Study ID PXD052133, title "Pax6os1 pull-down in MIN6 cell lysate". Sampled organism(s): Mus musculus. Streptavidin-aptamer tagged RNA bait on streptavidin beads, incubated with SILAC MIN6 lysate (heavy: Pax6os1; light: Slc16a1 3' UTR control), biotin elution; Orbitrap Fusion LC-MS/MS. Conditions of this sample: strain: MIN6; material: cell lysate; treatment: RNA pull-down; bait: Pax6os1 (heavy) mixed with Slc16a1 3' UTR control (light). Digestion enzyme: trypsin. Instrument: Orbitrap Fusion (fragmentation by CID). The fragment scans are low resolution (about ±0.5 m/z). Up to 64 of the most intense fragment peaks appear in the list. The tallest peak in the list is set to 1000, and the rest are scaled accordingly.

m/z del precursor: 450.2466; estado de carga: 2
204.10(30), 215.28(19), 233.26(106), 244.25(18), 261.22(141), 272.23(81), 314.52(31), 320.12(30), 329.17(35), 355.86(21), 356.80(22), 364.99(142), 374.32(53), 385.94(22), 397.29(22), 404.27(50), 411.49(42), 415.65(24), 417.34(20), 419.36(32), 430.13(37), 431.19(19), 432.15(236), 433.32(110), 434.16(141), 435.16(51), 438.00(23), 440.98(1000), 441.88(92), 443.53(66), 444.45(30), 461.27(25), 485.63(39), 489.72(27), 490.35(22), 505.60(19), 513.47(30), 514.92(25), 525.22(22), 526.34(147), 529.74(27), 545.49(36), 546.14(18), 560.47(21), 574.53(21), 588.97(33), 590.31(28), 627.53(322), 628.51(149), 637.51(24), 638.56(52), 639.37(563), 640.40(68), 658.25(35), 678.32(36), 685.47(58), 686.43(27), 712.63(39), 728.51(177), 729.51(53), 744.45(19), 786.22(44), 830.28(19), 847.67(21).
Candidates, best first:
1. LFIDEPR(+10.01) (90%)
Chemical formula: C35[13C]6H64N6[15N]4O12
Monoisotopic mass: 898.4788 Da
Mass error: -0.2 ppm
Explained intensity: 42%
Cleavages seen: 2 of 6
Observed mass: 898.479 Da
Stretches of unproven order: L1-F2, D4-R7
Peak identities:
- 526.34: y4
- 639.37: y5
- 261.22: b2
- 374.32: b3
- 233.26: a2
- 440.98: prec-H2O²⁺
- 640.40: y5 isotope